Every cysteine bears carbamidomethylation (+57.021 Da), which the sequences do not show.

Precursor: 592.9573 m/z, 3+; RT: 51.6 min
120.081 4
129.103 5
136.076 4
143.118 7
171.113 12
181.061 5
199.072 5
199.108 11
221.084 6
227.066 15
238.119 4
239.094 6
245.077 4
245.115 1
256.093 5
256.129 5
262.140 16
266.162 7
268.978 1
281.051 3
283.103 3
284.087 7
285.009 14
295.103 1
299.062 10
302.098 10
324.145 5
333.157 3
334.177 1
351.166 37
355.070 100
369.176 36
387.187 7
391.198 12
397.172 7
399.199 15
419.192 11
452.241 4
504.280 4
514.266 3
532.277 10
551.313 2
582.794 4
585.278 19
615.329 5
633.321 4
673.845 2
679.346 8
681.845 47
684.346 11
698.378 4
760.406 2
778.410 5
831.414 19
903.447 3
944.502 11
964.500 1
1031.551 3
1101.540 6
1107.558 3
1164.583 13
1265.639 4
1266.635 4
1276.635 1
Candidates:
1) EDGLPTGYLFVWHKD	high, 99%
Calculated mass: 1775.8519 Da; Error: -1.0 ppm; Explained intensity: 44%; Bond coverage: 12 of 14; Source protein: Peptidyl-prolyl cis-trans isomerase FKBP10 (FKBP10, Q96AY3); Position in protein: 486-500; Protein's organism: Homo sapiens; Order not shown by the fragments: E1-D2, K14-D15
Peaks accounted for: y11 2+ (681.845) | y6 (831.414) | y4 (585.278) | y2 (262.140) | b2-H2O (227.066) | y3 (399.199) | y9 (1164.583) | y7 (944.502) | internal-PTGY (419.192) | y5 (684.346) | b3 (302.098) | internal-PTGYL (532.277) | internal-PTGYLF (679.346) | b3-H2O (284.087) | b4-H2O (397.172) | internal-PTG (256.129) | y9 2+ (582.794) | immonium Y (136.076) | immonium F (120.081) | b2 (245.077) | internal-PTG-H2O (238.119) | y10 isotope (1266.635) | internal-WHK (452.241) | y10 (1265.639) | y10 2+ (633.321) | y8 (1107.558) | y2-NH3 (245.115) | internal-GYL (334.177)

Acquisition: The sample comes from Homo sapiens. Peptides were fragmented with HCD.